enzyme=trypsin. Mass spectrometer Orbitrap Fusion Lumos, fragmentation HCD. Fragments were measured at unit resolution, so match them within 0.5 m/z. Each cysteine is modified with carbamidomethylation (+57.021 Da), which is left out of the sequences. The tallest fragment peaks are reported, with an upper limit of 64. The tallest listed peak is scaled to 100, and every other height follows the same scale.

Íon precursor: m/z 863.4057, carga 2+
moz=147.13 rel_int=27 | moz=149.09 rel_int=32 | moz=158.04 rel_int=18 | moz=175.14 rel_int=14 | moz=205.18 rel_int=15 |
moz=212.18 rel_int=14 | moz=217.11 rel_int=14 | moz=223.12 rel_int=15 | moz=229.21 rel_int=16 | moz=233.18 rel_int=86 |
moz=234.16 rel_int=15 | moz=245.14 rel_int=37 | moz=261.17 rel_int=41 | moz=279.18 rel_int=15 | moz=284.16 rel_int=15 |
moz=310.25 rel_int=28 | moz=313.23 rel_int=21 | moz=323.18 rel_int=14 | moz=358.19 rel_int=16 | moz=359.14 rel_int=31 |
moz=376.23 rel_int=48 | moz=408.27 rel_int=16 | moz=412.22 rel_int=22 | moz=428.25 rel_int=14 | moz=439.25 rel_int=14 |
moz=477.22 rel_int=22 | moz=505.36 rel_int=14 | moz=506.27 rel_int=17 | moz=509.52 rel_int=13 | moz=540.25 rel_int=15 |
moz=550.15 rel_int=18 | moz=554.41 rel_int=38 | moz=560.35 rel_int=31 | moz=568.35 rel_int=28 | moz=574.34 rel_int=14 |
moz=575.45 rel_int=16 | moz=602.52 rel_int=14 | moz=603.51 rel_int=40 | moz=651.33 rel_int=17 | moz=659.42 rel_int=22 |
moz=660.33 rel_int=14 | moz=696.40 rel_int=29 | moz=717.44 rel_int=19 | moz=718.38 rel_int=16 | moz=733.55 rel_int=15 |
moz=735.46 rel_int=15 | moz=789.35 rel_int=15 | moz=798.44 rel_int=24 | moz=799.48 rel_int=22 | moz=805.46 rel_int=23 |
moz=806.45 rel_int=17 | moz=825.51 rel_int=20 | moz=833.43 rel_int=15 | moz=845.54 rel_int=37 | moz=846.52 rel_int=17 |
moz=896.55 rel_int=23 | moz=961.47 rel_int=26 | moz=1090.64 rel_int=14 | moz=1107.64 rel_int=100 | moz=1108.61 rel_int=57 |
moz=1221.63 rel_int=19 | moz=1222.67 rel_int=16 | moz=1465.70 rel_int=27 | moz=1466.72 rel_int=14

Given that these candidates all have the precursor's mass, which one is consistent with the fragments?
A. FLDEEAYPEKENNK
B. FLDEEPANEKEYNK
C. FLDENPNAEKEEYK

The answer is FLDENPNAEKEEYK, option C.

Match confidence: 0.99
Fragment matches: {"y9+": 1107.64, "a2+": 233.18, "y9+ M+1": 1108.61, "b3+": 376.23, "b2+": 261.17, "y9++": 554.41, "y5+": 696.40, "y4+": 568.35, "y2+": 310.25, "y1+": 147.13, "y12+": 1465.70, "y7+": 896.55, "a4+": 477.22, "y6+": 825.51, "y10+": 1221.63, "b3-H2O+": 358.19, "y10+ M+1": 1222.67, "y12++": 733.55, "y12+ M+1": 1466.72, "b4+": 505.36, "y3+": 439.25}